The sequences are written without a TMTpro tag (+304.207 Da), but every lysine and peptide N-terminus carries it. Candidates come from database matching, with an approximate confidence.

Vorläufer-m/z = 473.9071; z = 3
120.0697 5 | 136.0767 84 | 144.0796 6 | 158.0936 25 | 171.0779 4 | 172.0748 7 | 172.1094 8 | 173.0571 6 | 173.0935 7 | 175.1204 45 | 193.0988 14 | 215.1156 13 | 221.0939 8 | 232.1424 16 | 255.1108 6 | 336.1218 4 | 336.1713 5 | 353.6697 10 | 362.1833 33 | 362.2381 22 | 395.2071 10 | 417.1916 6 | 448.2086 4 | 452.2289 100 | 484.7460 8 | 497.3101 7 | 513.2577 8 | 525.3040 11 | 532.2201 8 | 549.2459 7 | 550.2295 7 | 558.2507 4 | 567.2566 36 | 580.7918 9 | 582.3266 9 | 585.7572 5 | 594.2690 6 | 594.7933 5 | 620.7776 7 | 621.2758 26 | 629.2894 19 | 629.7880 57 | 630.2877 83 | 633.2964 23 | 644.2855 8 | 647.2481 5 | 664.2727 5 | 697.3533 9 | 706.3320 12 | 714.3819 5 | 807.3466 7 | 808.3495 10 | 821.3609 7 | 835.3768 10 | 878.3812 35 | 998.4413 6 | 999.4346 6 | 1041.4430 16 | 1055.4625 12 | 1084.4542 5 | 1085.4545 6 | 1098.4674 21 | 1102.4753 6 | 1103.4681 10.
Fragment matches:
- 136.0767: Imm-Y
- 158.0936: y1-NH3
- 173.0571: GD internal
- 175.1204: y1
- 193.0988: YG-CO internal
- 215.1156: y2-NH3
- 221.0939: YG internal
- 232.1424: y2
- 336.1218: YGD internal
- 353.6697: y6-NH3^2+
- 362.1833: y6^2+
- 362.2381: b1
- 395.2071: y3
- 448.2086: y8^2+
- 452.2289: y4
- 484.7460: b6^2+
- 497.3101: a2
- 513.2577: b7^2+
- 525.3040: b2
- 549.2459: y5-H2O
- 550.2295: y5-NH3
- 567.2566: y5
- 582.3266: b3
- 594.7933: b8^2+
- 697.3533: b4
- 706.3320: y6-NH3
- 821.3609: y7-NH3
- 878.3812: y8-NH3
- 1041.4430: y9-NH3
Proposed peptides:
* GYGDRDGYGR (confident, 99%)
Modifications: only the fixed ones
Elemental formula: C54[13C]7H91N17[15N]2O20
Share of listed intensity explained: 57%
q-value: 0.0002
Neutral mass: 1418.699 Da

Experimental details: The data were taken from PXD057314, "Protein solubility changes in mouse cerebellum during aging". Organism(s): Mus musculus. The study examines how protein solubility in mouse cerebellum changes with age, profiling soluble and insoluble (insolubilome) tissue fractions. Samples were pooled in one 18-plex TMT set, and each run is one basic pH reverse phase fraction of that pooled mix. Conditions of this sample: run type: fraction series; material: cerebellum; fraction: 42. Digest: trypsin. Run on Orbitrap Exploris 480, fragmented with HCD.